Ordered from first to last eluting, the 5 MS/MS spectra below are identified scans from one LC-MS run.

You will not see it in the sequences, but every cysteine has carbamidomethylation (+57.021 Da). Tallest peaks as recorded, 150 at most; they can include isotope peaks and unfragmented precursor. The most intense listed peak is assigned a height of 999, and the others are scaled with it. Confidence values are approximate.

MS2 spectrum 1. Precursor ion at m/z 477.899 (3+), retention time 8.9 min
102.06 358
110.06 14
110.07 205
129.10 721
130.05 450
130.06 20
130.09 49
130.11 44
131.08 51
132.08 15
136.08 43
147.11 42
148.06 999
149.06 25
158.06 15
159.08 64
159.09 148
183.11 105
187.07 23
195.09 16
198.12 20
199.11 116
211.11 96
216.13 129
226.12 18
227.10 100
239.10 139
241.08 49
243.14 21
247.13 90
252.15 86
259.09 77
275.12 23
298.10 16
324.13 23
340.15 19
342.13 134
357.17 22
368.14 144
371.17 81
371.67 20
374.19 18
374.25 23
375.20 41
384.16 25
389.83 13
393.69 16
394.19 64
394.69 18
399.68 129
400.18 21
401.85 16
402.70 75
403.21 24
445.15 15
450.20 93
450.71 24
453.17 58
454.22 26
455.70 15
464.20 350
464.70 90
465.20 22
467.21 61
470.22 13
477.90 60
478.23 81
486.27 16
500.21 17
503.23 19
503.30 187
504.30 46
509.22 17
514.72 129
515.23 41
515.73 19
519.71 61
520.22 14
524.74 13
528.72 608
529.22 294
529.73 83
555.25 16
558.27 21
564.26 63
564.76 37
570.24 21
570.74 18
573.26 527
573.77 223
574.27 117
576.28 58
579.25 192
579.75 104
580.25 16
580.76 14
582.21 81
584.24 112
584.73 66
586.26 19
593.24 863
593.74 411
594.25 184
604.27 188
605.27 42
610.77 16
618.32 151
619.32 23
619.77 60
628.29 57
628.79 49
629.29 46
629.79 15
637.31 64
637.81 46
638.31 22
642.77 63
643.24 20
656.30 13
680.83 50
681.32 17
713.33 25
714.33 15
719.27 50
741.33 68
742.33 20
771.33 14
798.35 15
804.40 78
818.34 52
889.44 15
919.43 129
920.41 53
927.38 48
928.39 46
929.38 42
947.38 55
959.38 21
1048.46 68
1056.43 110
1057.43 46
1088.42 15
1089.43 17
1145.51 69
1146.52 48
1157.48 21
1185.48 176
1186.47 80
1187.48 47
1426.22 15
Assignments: 102.06 [Imm-E]; 129.10 [y1-18]; 130.09 [y1-17]; 131.08 [a2]; 147.11 [y1]; 159.08 [b2]; 159.09 [Imm-W]; 243.14 [y4-18(2+)]; 252.15 [y4(2+)]; 374.25 [y3]; 394.19 [y6-17(2+)]; 394.69 [y6-17(2+) isotope]; 402.70 [y6(2+)]; 403.21 [y6(2+) isotope]; 454.22 [y11(3+)]; 477.90 [precursor(3+)]; 478.23 [precursor(3+) isotope]; 503.30 [y4]; 504.30 [y4 isotope]; 524.74 [y8(2+)]; 564.26 [y9-18(2+)]; 573.26 [y9(2+)]; 573.77 [y9(2+) isotope]; 574.27 [y9(2+) 2nd isotope]; 618.32 [y5]; 619.32 [y5 isotope]; 628.29 [b6]; 637.31 [y10(2+)]; 637.81 [y10(2+) isotope]; 638.31 [y10(2+) 2nd isotope]; 680.83 [y11(2+)]; 804.40 [y6]; 919.43 [y7]; 1048.46 [y8]
Candidate: ASKPEDWDERAK (confidence 99%)
Theoretical neutral mass: 1430.6790 Da

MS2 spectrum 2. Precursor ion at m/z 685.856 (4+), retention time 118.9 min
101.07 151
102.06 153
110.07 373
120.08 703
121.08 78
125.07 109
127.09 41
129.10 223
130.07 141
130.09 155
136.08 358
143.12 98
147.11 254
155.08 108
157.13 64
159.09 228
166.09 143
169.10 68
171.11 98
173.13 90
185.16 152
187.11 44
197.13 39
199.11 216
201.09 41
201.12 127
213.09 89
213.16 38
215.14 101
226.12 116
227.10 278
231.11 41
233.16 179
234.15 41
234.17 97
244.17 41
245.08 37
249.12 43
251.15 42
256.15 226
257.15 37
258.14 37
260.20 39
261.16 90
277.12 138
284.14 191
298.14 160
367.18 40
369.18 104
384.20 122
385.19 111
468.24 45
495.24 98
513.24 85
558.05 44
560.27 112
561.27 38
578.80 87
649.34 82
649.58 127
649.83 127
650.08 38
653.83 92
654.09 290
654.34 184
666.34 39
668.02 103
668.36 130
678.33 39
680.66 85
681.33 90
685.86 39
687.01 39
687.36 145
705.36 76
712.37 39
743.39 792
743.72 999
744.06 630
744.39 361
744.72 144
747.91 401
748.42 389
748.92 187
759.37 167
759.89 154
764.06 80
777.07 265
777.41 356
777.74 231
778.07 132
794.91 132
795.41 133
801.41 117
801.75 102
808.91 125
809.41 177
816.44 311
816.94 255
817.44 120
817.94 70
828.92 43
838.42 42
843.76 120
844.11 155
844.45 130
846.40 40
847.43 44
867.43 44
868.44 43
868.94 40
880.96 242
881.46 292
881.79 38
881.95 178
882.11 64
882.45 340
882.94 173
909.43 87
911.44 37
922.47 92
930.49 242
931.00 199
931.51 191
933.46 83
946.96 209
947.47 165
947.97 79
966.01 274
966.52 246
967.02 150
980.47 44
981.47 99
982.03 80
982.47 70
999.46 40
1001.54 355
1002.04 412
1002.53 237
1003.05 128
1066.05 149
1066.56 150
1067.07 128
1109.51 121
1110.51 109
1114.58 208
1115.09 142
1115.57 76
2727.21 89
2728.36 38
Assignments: 101.07 [a2]; 102.06 [Imm-E]; 110.07 [Imm-H]; 120.08 [Imm-F]; 121.08 [Imm-F isotope]; 159.09 [Imm-W]; 226.12 [b3]; 261.16 [y2-18]; 298.14 [internal PEA]; 367.18 [internal PWT-18]; 369.18 [internal PEAA]; 385.19 [internal PWT]; 468.24 [internal PEAAV]; 495.24 [b5-18]; 513.24 [b5]; 653.83 [y22(4+)]; 668.02 [y17(3+)]; 685.86 [precursor(4+)]; 743.39 [y19(3+)]; 743.72 [y19(3+) isotope]; 744.06 [y19(3+) 2nd isotope]; 744.39 [y19(3+) 3rd isotope]; 747.91 [y12(2+)]; 748.42 [y12(2+) isotope]; 748.92 [y12(2+) 2nd isotope]; 777.07 [y20(3+)]; 777.41 [y20(3+) isotope]; 777.74 [y20(3+) 2nd isotope]; 778.07 [y20(3+) 3rd isotope]; 816.44 [y13(2+)]; 816.94 [y13(2+) isotope]; 817.44 [y13(2+) 2nd isotope]; 817.94 [y13(2+) 3rd isotope]; 880.96 [y14(2+)]; 881.46 [y14(2+) isotope]; 930.49 [y15(2+)]; 931.00 [y15(2+) isotope]; 931.51 [y15(2+) 2nd isotope]; 966.01 [y16(2+)]; 966.52 [y16(2+) isotope]; 967.02 [y16(2+) 2nd isotope]; 1001.54 [y17(2+)]; 1002.04 [y17(2+) isotope]; 1002.53 [y17(2+) 2nd isotope]; 1066.05 [y18(2+)]; 1109.51 [b11]; 1110.51 [b11 isotope]; 1114.58 [y19(2+)]
Candidate: AGPWTPEAAVEHPEAVRQLHREFL (confidence 90%)
Theoretical neutral mass: 2739.3881 Da

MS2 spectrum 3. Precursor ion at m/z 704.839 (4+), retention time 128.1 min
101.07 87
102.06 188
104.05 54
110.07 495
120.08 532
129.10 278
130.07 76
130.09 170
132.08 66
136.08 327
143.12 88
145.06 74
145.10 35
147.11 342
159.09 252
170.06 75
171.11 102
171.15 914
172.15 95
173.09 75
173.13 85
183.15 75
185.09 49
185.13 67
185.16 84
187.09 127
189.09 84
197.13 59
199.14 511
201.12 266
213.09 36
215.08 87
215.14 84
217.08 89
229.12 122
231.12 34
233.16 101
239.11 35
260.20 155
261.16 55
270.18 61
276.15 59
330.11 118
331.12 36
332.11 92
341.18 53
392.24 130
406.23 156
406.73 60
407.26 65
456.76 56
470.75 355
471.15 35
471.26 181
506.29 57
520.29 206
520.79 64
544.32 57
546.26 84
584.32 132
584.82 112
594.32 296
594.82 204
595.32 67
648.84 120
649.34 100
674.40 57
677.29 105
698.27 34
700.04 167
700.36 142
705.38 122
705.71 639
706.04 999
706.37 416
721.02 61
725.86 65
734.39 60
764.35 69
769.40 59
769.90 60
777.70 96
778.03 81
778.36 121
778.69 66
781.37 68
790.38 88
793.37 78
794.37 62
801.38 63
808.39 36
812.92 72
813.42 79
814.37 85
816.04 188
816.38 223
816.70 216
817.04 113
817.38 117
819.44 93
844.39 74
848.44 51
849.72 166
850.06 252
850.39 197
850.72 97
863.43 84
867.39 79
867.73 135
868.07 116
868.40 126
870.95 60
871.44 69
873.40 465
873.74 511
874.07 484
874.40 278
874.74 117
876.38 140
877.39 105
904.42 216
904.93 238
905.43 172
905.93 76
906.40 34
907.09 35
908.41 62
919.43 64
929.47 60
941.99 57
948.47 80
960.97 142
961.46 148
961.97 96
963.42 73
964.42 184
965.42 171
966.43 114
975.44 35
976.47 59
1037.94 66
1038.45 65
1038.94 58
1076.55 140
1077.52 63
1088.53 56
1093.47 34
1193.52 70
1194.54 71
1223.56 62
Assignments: 101.07 [Imm-Q]; 102.06 [Imm-E]; 104.05 [Imm-M]; 110.07 [Imm-H]; 120.08 [Imm-F]; 129.10 [y1-18]; 130.09 [y1-17]; 147.11 [y1]; 171.15 [a2]; 172.15 [a2 isotope]; 199.14 [b2]; 260.20 [y2]; 270.18 [b3]; 407.26 [y3]; 544.32 [y4]; 594.32 [y9(2+)]; 594.82 [y9(2+) isotope]; 595.32 [y9(2+) 2nd isotope]; 777.70 [y20(3+)]; 778.03 [y20(3+) isotope]; 778.36 [y20(3+) 2nd isotope]; 778.69 [y20(3+) 3rd isotope]; 816.04 [y21(3+)]; 816.38 [y21(3+) isotope]; 816.70 [y21(3+) 2nd isotope]; 817.04 [y21(3+) 3rd isotope]; 849.72 [y22(3+)]; 850.06 [y22(3+) isotope]; 850.39 [y22(3+) 2nd isotope]; 850.72 [y22(3+) 3rd isotope]; 867.39 [y14-17(2+)]; 873.40 [y23(3+)]; 873.74 [y23(3+) isotope]; 874.07 [y23(3+) 2nd isotope]; 874.40 [y23(3+) 3rd isotope]; 904.42 [y15(2+)]; 904.93 [y15(2+) isotope]; 905.43 [y15(2+) 2nd isotope]; 905.93 [y15(2+) 3rd isotope]; 960.97 [y16(2+)]; 1223.56 [y21(2+)]
Candidate: VVATN[+0.9840]GDTHLGGEDFDQRVMEHFIK (confidence 90%)
Theoretical neutral mass: 2815.3235 Da

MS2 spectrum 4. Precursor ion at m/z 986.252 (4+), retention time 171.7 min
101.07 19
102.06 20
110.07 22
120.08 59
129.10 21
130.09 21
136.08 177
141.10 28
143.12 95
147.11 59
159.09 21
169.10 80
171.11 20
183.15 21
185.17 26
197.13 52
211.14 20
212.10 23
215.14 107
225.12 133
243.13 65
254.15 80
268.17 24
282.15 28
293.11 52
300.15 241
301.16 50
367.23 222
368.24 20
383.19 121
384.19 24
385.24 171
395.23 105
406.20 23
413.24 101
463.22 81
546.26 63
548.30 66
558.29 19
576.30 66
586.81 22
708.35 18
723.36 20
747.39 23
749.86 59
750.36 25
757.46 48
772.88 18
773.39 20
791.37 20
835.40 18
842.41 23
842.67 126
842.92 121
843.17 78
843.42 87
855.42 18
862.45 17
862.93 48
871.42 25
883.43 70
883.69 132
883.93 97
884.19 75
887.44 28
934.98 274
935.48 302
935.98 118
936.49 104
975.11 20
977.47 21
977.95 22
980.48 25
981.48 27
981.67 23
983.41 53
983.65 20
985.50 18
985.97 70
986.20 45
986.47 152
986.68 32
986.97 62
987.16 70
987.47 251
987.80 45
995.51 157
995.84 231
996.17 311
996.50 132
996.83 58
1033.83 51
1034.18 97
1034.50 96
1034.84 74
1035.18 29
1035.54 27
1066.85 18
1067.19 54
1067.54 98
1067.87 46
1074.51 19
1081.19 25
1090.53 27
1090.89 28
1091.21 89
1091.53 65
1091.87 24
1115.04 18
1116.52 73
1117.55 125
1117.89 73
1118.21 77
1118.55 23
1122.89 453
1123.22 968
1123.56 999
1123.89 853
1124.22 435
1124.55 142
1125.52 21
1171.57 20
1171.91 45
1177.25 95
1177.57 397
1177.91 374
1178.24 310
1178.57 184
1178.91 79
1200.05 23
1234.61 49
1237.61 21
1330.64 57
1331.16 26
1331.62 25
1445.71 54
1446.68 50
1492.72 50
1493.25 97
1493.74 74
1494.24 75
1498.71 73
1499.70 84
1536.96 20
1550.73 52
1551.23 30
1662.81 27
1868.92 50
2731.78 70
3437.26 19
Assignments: 101.07 [Imm-Q]; 102.06 [a1]; 110.07 [Imm-H]; 129.10 [y1-18]; 130.09 [y1-17]; 136.08 [Imm-Y]; 147.11 [y1]; 215.14 [a2]; 225.12 [b2-18]; 243.13 [b2]; 268.17 [internal PAV]; 282.15 [b3-18]; 300.15 [b3]; 301.16 [b3 isotope]; 383.19 [internal PAVD]; 384.19 [internal PAVD isotope]; 385.24 [a4]; 395.23 [b4-18]; 413.24 [b4]; 548.30 [a5]; 558.29 [b5-18]; 576.30 [b5]; 586.81 [y10(2+)]; 723.36 [y13(2+)]; 757.46 [y7]; 772.88 [y14(2+)]; 773.39 [y14(2+) isotope]; 934.98 [y17(2+)]; 935.48 [y17(2+) isotope]; 935.98 [y17(2+) 2nd isotope]; 936.49 [y17(2+) 3rd isotope]; 995.51 [y27(3+)]; 995.84 [y27(3+) isotope]; 996.17 [y27(3+) 2nd isotope]; 996.50 [y27(3+) 3rd isotope]; 1033.83 [y28(3+)]; 1035.54 [y9]; 1066.85 [y29(3+)]; 1067.19 [y29(3+) isotope]; 1090.53 [y30(3+)]; 1122.89 [y31(3+)]; 1123.22 [y31(3+) isotope]; 1123.56 [y31(3+) 2nd isotope]; 1123.89 [y31(3+) 3rd isotope]; 1177.25 [y32(3+)]; 1445.71 [y13]; 1492.72 [y27(2+)]; 1868.92 [y17]
Candidate: ELGIYPAVDPLDSTSRIMDPNIVGSEHYDVARGVQK (confidence 90%)
Theoretical neutral mass: 3940.9629 Da

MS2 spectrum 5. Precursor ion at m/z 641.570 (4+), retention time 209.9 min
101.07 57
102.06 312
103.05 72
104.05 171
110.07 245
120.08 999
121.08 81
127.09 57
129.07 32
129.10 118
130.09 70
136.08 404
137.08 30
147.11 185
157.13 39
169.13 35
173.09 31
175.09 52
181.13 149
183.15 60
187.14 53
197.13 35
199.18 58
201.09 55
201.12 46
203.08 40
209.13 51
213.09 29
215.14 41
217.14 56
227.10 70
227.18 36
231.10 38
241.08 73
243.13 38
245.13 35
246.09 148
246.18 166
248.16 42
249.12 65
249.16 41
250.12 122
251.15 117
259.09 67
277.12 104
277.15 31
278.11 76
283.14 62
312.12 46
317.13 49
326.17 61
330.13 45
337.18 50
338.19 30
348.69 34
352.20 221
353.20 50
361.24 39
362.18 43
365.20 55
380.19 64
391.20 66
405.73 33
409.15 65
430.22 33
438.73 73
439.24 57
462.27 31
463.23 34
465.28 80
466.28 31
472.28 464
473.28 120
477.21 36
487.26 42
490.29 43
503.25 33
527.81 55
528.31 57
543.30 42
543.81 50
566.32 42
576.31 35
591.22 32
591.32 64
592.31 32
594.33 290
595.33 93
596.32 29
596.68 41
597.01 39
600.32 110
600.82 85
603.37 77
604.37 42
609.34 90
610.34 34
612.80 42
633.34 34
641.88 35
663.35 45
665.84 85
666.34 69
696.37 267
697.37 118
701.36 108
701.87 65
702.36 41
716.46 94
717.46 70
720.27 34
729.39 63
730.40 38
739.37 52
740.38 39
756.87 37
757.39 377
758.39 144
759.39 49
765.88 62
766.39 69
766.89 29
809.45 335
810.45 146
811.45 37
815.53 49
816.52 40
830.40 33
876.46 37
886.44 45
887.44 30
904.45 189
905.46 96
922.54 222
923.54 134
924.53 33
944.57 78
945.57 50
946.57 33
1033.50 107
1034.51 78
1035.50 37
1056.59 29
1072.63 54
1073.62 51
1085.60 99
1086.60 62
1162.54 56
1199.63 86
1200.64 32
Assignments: 102.06 [Imm-E]; 104.05 [Imm-M]; 110.07 [Imm-H]; 120.08 [Imm-F]; 121.08 [Imm-F isotope]; 129.10 [y1-18]; 130.09 [y1-17]; 136.08 [Imm-Y]; 137.08 [Imm-Y isotope]; 147.11 [y1]; 173.09 [internal EA-28]; 175.09 [internal AM-28]; 187.14 [a2]; 197.13 [b2-18]; 199.18 [internal LL-28]; 201.09 [internal EA]; 201.12 [internal LS]; 203.08 [internal AM]; 215.14 [b2]; 227.10 [internal PE]; 227.18 [internal LL]; 231.10 [internal EE-28]; 241.08 [internal EE-18]; 243.13 [internal LE]; 246.09 [internal MN]; 246.18 [y2]; 249.12 [internal FE-28]; 249.16 [internal YL-28]; 250.12 [internal NY-28]; 251.15 [internal LH]; 259.09 [internal EE]; 277.12 [internal FE]; 277.15 [internal YL]; 278.11 [internal NY]; 312.12 [internal EEA-18]; 317.13 [internal AMN]; 326.17 [internal PEV]; 330.13 [internal EEA]; 348.69 [y6(2+)]; 352.20 [b3]; 353.20 [b3 isotope]; 362.18 [internal HLE-18]; 380.19 [internal HLE]; 391.20 [internal NYL]; 409.15 [internal MNY]; 463.23 [internal HPEV]; 465.28 [b4]; 466.28 [b4 isotope]; 472.28 [y4]; 473.28 [y4 isotope]; 543.30 [y9(2+)]; 543.81 [y9(2+) isotope]; 576.31 [b5-18]; 591.32 [y5-18]; 592.31 [y5-17]; 594.33 [b5]; 595.33 [b5 isotope]; 600.32 [y10(2+)]; 600.82 [y10(2+) isotope]; 609.34 [y5]; 610.34 [y5 isotope]; 665.84 [y11(2+)]; 666.34 [y11(2+) isotope]; 696.37 [y6]; 697.37 [y6 isotope]; 701.36 [y12(2+)]; 701.87 [y12(2+) isotope]; 702.36 [y12(2+) 2nd isotope]; 729.39 [a6]; 730.40 [a6 isotope]; 739.37 [b6-18]; 740.38 [b6-18 isotope]; 756.87 [y13-18(2+)]; 757.39 [b6]; 758.39 [b6 isotope]; 759.39 [b6 2nd isotope]; 765.88 [y13(2+)]; 766.39 [y13(2+) isotope]; 766.89 [y13(2+) 2nd isotope]; 809.45 [y7]; 810.45 [y7 isotope]; 830.40 [y14(2+)]; 876.46 [a7]; 886.44 [b7-18]; 887.44 [b7-18 isotope]; 904.45 [b7]; 905.46 [b7 isotope]; 922.54 [y8]; 923.54 [y8 isotope]; 1033.50 [b8]; 1034.51 [b8 isotope]; 1035.50 [b8 2nd isotope]; 1085.60 [y9]; 1086.60 [y9 isotope]; 1162.54 [b9]; 1199.63 [y10]; 1200.64 [y10 isotope]
Candidate: TLHLEYFEEAMNYLLSHPEVK (confidence 99%)
Theoretical neutral mass: 2562.2465 Da

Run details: The sample derives from Homo sapiens. The sample: method: Q Exactive, LC-MS/MS. MS2 fragmentation method: HCD.